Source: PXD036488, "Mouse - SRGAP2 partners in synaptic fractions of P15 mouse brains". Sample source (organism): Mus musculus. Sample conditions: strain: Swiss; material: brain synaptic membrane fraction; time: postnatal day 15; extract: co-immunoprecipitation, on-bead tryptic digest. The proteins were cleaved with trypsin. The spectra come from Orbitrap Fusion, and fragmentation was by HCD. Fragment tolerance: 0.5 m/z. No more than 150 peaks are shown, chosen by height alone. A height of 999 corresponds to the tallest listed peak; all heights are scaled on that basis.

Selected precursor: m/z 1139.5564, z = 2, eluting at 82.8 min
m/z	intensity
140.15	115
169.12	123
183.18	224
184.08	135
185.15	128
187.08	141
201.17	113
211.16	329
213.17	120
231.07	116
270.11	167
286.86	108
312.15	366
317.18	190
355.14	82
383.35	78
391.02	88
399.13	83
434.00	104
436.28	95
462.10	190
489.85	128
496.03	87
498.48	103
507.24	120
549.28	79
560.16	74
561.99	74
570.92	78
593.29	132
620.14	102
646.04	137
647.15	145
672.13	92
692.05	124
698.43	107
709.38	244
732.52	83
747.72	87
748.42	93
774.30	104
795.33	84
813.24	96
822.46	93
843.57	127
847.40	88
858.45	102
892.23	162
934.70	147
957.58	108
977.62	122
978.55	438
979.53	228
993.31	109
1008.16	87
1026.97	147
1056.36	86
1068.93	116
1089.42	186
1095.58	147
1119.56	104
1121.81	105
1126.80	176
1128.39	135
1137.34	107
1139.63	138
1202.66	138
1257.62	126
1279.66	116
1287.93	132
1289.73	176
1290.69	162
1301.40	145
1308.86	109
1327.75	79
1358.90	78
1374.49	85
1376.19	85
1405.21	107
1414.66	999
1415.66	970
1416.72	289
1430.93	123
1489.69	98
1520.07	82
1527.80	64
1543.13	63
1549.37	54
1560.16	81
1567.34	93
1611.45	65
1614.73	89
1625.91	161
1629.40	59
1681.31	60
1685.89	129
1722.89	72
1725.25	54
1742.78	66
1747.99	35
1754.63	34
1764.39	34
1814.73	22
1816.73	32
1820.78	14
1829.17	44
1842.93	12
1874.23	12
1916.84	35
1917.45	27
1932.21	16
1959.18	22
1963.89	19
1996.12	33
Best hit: MANFEASLPDINNLQISEGSK
Est. probability: 99%
Modifications: none | Chemical formula: C97H156N26O35S | Calculated mass: 2277.0947 Da | Matched intensity: 27% | From protein: Protein furry homolog (Fry, E9Q8I9) | Species: Mus musculus | Neutral mass: 2277.098 Da
Fragment annotation: 1414.66 = y13 | 1415.66 = y13 iso1 | 317.18 = b3 | 1089.42 = y10 | 647.15 = b6-NH3 | 1202.66 = y11 | 593.29 = b5 | 1685.89 = y16 | 843.57 = y16²⁺ or y8-H2O | 507.24 = y5 | 957.58 = y9-H2O | 620.14 = y6 | 436.28 = a4 | 748.42 = y7 | 1614.73 = y15 | 847.40 = b8-NH3 | 1527.80 = y14 | 1814.73 = y17